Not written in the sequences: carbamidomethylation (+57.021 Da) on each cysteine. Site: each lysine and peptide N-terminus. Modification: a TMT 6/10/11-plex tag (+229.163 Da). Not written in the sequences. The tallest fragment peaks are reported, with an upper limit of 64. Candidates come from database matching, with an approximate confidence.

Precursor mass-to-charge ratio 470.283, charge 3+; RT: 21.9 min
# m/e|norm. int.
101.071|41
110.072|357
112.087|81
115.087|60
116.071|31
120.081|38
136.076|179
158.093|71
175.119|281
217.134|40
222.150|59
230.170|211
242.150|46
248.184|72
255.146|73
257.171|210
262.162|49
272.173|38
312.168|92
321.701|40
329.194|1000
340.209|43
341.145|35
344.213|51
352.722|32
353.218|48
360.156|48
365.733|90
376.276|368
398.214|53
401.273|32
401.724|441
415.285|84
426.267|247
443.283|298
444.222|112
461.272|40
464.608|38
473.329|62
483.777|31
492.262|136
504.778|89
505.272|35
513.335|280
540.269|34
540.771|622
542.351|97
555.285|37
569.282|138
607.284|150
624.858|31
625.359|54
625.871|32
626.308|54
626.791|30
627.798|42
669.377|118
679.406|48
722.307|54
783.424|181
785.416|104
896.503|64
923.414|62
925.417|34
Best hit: NVPENLHK
Assignment confidence: secure
PTMs: only the fixed ones
Formula: C57[13C]8H107N15[15N]2O17
Bonds covered: 6 of 7
Protein's organism: Rattus norvegicus
Matched peaks:
  376.276 y1
  513.335 y2
  257.171 y2²⁺
  483.777 y6²⁺
  344.213 b1
  443.283 b2
  669.377 b4
  783.424 b5
  896.503 b6
  415.285 a2
  464.608 precursor-NH3³⁺
  341.145 internal PEN
  110.072 immonium H
  230.170 tag ion

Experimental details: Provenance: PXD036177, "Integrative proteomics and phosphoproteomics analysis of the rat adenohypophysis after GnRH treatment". The biological source of the sample is Rattus norvegicus. Sample details: material: adenohypophysis; multiplexed conditions: negative control and GnRH (gonadorelin) treated. The digesting enzyme was trypsin. Spectra were acquired by HCD fragmentation; the instrument was Q Exactive HF.